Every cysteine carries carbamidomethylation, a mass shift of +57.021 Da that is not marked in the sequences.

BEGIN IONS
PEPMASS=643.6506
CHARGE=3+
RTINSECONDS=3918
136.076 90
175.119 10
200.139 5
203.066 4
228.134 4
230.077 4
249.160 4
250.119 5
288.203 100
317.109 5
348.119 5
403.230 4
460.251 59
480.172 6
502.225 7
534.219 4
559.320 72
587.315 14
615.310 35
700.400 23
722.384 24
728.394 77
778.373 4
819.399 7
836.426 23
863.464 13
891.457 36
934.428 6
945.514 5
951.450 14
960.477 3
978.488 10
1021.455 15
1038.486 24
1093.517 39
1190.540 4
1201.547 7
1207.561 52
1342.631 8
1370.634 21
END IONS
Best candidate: TDREILYSDNYVGDIR
Confidence: 99%
PTMs: none | Monoisotopic mass: 1927.9276 Da | Backbone bonds with an ion: 12 of 15 | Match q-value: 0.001 | Measured neutral mass: 1927.930 Da | Residues whose order the peaks leave open: T1-E4
Ion assignments: 136.076 (imm Y), 175.119 (y1), 203.066 (internal SD), 230.077 (internal DN), 288.203 (y2), 317.109 (internal SDN), 403.230 (y3), 460.251 (y4), 480.172 (internal YSDN), 502.225 (b4), 559.320 (y5), 587.315 (a5), 615.310 (b5), 700.400 (a6), 722.384 (y6), 728.394 (b6), 819.399 (y7-NH3), 836.426 (y7), 863.464 (a7), 891.457 (b7), 934.428 (y8-NH3), 951.450 (y8), 960.477 (b8-H2O), 978.488 (b8), 1021.455 (y9-NH3), 1038.486 (y9), 1093.517 (b9), 1190.540 (b10-NH3), 1201.547 (y10), 1207.561 (b10), 1342.631 (a11), 1370.634 (b11)

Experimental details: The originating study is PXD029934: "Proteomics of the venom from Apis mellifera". The biological source of the sample is Apis mellifera. Experimental condition: material: crude venom. The peptides result from digestion with trypsin. The instrument used was Q Exactive HF-X.